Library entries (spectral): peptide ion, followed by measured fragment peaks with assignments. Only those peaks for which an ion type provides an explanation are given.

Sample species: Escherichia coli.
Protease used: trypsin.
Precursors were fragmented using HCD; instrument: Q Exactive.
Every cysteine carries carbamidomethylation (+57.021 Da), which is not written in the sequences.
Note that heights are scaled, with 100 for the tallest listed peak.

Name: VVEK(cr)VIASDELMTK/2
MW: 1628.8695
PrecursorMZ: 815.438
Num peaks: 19
102.056 17 imm E
129.102 35 y1-18
130.087 20 y1-17
147.113 40 y1
171.149 64 a2
199.144 46 b2
248.161 27 y2
379.200 27 y3
407.231 48 int. VEK(cr)-18
425.240 62 int. VEK(cr)
492.286 16 y4
524.310 54 b4
621.328 14 y5
623.377 15 b5
823.387 42 y7
894.425 68 y8
1007.509 100 y9
1106.580 54 y10
1302.689 11 y11
ID confidence: 90%

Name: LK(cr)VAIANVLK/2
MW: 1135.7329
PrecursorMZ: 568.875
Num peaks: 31
129.102 15 y1-18
130.087 13 y1-17
147.113 16 y1
157.134 3 int. AI-28
185.129 4 int. AI
186.087 7 int. AN
260.197 15 y2
268.202 25 int. K(cr)V-28
282.216 3 a2
284.196 4 int. VAI
285.156 17 int. ANV
293.186 23 b2-17
296.197 7 int. K(cr)V
299.171 10 int. IAN
310.213 100 b2
355.235 2 int. VAIA
359.264 11 y3
367.234 9 int. K(cr)VA
370.208 8 int. AIAN
398.240 11 int. IANV
409.281 19 b3
456.281 3 y4-17
473.306 14 y4
480.317 7 b4
512.331 4 y9(2+)
544.345 29 y5
657.428 20 y6
728.467 72 y7
778.482 3 b7
827.536 94 y8
1023.659 6 y9
ID confidence: 99%

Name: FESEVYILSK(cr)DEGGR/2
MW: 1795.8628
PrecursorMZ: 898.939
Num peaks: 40
102.055 6 imm E
120.081 54 imm F
136.076 11 imm Y
175.119 11 y1
189.087 4 int. ES-28
199.072 6 int. ES-18
217.082 29 int. ES
229.118 5 int. EV
232.141 6 y2
249.123 34 a2
249.160 4 int. YI-28
263.139 6 int. VY
277.119 50 b2
277.153 5 int. YI
289.162 21 y3
298.141 7 int. SEV-18
316.151 26 int. SEV
346.141 14 b3-18
364.150 16 b3
399.188 4 int. SK(cr)D
418.204 33 y4
445.193 8 int. ESEV
465.197 4 a4
475.181 19 b4-18
479.214 6 int. SEVY
493.191 14 b4
533.231 18 y5
564.268 10 a5
574.247 6 b5-18
592.258 7 b5
729.352 18 y6
737.313 3 b6-18
755.317 5 b6
816.385 81 y7
929.469 88 y8
1042.553 58 y9
1205.617 100 y10
1304.683 21 y11
1433.726 6 y12
1520.757 16 y13
ID confidence: 99%

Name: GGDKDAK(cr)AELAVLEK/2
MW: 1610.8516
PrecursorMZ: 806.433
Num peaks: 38
102.055 8 imm E
129.102 100 y1-18
130.086 23 y1-17
147.113 44 y1
213.160 8 int. VL
215.139 14 int. EL-28
243.134 10 int. EL
244.130 14 int. DK
258.145 31 y2-18
268.165 12 int. AK(cr)
276.155 32 y2
284.197 4 int. LAV
314.172 8 int. AEL
358.172 8 b4
383.192 9 int. DAK(cr)
389.240 50 y3
455.190 15 b5-18
470.722 10 b9(2+)
473.199 23 b5
488.306 20 y4
527.263 11 b10(2+)
544.235 11 b6
559.345 14 y5
562.786 8 b11(2+)
563.285 9 b11(2+) 13C
672.426 9 y6
740.356 22 b7
797.418 8 p-18(2+)
801.463 10 y7
811.397 14 b8
872.511 20 y8
940.443 12 b9
1053.521 10 b10
1068.622 11 y9
1124.560 20 b11
1139.673 19 y10
1223.631 20 b12
1254.699 19 y11
ID confidence: 99%

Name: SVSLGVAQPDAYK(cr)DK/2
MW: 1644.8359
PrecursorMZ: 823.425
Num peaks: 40
129.103 9 y1-18
147.113 4 y1
157.097 5 int. GV
159.113 34 a2
173.128 13 int. SL-28
187.108 30 b2
200.103 9 int. AQ
201.123 11 int. SL
226.118 4 int. QP
228.134 5 int. GVA
256.129 37 b3-18
258.145 21 int. SLG
262.140 7 y2
270.181 5 int. LGV
274.140 28 b3
284.125 8 int. PDA
299.171 3 int. VAQ
312.155 5 int. K(cr)D
341.217 11 int. LGVA
357.214 10 int. VSLG
360.192 5 int. YK(cr)
369.213 9 b4-18
426.235 31 b5-18
444.245 10 b5
447.187 3 int. PDAY
458.262 30 y3
507.748 5 y8-18(2+)
525.302 8 b6-18
621.325 13 y4
643.310 8 int. PDAYK(cr)
692.361 26 y5
758.337 12 int. PDAYK(cr)D
886.424 5 y7-18
904.441 100 y7
1014.493 9 y8-18
1015.481 24 y8-17
1032.498 11 y8
1103.540 49 y9
1202.610 8 y10
1259.626 31 y11
ID confidence: 99%